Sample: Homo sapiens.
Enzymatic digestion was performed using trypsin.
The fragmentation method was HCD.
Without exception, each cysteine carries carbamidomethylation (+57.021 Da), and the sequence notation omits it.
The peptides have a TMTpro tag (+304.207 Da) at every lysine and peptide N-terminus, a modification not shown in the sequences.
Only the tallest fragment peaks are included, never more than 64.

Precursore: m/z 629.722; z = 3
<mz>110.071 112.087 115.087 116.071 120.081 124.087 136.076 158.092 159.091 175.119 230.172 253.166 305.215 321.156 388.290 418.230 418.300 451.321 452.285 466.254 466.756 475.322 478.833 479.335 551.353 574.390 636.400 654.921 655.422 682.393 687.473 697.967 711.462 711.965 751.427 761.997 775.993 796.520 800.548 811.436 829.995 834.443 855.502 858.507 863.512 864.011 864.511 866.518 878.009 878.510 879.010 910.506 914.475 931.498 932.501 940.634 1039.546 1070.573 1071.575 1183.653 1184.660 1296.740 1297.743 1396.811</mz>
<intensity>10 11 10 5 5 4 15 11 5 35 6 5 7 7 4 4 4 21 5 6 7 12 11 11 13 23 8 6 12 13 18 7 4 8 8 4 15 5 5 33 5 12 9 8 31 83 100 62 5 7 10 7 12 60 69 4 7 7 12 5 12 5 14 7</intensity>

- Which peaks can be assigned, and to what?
  175.119 = y1 +R | 834.443 = y7 | 931.498 = y8 +P | 466.254 = y8^2+ | 475.322 = b2 +GL | 574.390 = b3 +V | 687.473 = b4 +L | 478.833 = b6^2+ +LR | 654.921 = b10^2+ | 711.462 = b11^2+ +L | 158.092 = y1-NH3 | 321.156 = y2-NH3 | 914.475 = y8-NH3 | 1070.573 = y9-NH3 | 1183.653 = y10-NH3 | 1296.740 = y11-NH3 | 112.087 = imm R-NH3 | 136.076 = imm Y | 305.215 = tag ion | 479.335 = b6^2+ M+1 | 932.501 = y8 M+1

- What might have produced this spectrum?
  GLVLLRPPASLQYR (confidence 98%)

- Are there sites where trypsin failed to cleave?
  The peptide contains none.